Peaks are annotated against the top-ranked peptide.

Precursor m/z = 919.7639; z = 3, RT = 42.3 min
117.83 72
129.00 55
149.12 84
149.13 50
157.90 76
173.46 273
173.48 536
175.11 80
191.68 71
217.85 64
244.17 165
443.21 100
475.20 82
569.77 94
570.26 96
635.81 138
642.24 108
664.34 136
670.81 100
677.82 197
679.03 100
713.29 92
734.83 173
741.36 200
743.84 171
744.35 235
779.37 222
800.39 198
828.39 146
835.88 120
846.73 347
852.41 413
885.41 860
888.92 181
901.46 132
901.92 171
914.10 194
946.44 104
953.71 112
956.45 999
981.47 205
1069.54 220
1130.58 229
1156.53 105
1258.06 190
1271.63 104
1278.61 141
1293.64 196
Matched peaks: y2 244.17 | y7 741.36 | y8 828.39 | y9 885.41 | y9 2+ 443.21 | y10 956.45 | y11 1069.54 | y13 2+ 635.81 | y17 2+ 888.92 | y18 2+ 946.44 | y25 3+ 852.41 | b10 981.47 | b13 2+ 670.81 | b14 2+ 744.35 | b16-H2O 2+ 835.88 | a2 175.11 | precursor-NH3 3+ 914.10
Suggested sequence: TTPATSAHVDPDFFSNLAGSGSHSEPK 90%
PTMs: none | Molecular formula: C119H177N33O43 | Calculated monoisotopic mass: 2756.2678 Da | Precursor mass error: +0.7 ppm | Share of listed intensity explained: 49% | Bonds covered: 11 of 26 | Protein: Reticulon-like protein (rtn1, B6JZ25) | Protein positions: 52-78 | Protein's organism: Schizosaccharomyces japonicus | Observed mass: 2756.270 Da

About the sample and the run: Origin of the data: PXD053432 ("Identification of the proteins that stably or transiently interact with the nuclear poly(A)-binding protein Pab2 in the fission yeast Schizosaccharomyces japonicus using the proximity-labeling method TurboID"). The biological source of the sample is Schizosaccharomyces japonicus. Sample details: material: vegetative cells; genotype: Pab2-TurboID fusion; treatment: bait: Pab2-TurboID proximity labeling; extract: streptavidin enrichment of biotinylated proteins. Peptides were generated by digestion with trypsin. Setup: Orbitrap Fusion, HCD.